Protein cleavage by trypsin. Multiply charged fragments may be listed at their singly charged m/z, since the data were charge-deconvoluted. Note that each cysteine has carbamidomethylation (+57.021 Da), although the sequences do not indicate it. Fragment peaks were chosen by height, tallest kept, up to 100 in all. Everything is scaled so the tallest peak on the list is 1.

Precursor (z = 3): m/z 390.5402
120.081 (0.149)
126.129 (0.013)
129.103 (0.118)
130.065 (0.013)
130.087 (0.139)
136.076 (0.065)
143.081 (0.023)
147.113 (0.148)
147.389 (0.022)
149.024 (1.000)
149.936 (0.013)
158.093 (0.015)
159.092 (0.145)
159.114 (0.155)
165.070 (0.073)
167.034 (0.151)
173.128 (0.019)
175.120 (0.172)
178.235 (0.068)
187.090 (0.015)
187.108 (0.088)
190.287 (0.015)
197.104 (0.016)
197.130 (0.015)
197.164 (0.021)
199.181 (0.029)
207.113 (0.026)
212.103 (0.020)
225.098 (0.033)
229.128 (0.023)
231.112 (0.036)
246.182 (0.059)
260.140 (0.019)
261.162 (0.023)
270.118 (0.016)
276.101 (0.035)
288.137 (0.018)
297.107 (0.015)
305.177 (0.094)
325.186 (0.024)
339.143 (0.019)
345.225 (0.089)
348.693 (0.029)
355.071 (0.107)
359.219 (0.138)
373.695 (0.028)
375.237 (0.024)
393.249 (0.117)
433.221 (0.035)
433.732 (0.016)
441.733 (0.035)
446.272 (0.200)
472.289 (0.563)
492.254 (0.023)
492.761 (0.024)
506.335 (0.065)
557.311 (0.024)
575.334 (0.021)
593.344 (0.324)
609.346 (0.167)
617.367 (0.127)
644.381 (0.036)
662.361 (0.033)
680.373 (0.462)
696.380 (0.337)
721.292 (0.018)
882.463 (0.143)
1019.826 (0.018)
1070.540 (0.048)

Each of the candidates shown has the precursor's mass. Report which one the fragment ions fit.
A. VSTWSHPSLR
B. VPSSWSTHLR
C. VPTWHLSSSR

Answer: A
Compare the matched b and y ions: 12 for A, 3 for B and 3 for C.

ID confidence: secure
Peak annotations: 158.093: y1-NH3, 159.092: imm W, 159.114: a2, 175.120: y1, 187.108: b2, 305.177: y5^2, 348.693: y6^2, 375.237: y3, 433.221: y7-NH3^2, 441.733: y7^2, 472.289: y4, 492.254: y8^2, 609.346: y5, 696.380: y6, 882.463: y7, 1070.540: y9